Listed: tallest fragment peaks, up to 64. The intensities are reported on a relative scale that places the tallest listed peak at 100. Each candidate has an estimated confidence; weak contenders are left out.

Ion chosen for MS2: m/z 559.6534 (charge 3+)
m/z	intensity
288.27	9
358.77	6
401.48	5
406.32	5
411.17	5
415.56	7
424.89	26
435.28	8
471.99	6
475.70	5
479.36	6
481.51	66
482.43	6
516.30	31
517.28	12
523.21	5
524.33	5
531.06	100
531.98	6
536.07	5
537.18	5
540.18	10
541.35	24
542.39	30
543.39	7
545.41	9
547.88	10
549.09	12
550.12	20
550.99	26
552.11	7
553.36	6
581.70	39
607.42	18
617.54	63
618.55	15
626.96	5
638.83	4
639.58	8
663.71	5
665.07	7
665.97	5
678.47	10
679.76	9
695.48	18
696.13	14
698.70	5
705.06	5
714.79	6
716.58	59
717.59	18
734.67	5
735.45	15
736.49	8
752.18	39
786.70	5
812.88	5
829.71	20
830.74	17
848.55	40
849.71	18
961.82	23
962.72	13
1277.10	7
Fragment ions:
m/z 288.27: y2
m/z 401.48: y3
m/z 516.30: y4
m/z 617.54: y5
m/z 716.58: y6
m/z 829.71: y7
m/z 415.56: y7++
m/z 471.99: y8++
m/z 536.07: y10++
m/z 607.42: b6
m/z 678.47: b7
m/z 735.45: b8
m/z 848.55: b9
m/z 424.89: b9++
m/z 481.51: b10++
m/z 531.06: b11++
m/z 581.70: b12++
m/z 695.48: b14++
m/z 752.18: b15++
m/z 517.28: y4 iso1
m/z 618.55: y5 iso1
m/z 717.59: y6 iso1
m/z 736.49: b8 iso1
m/z 849.71: b9 iso1
Putative IDs: {"FAM(ox)AGIAGILVTDLLR": "almost certain, 99%"}
Chemical formula: C76H129N19O21S; Monoisotopic mass: 1675.9331 Da; Precursor error: +3.1 ppm; Intensity explained: 64%; Bond coverage: 10 of 15; Source protein: Chlorophyll a-b binding protein, chloroplastic (Lhca5-1, D8QTU2); Location: 91-106; Order not fixed by the main ion series: F1-I6

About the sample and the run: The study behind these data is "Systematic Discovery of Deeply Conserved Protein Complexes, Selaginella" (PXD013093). In terms of species, the sample is from Selaginella moellendorffii. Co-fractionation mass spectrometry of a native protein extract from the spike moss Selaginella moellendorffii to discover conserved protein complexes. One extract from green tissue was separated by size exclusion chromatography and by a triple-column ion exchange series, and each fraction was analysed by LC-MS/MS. Sample details: run type: fraction series; material: green tissue; extract: native protein extract, size exclusion chromatography; fraction: SEC fraction 23. Proteins were digested with trypsin. Tandem mass spectra were obtained on Orbitrap Fusion Lumos. Fragment m/z values are accurate only to about 0.5.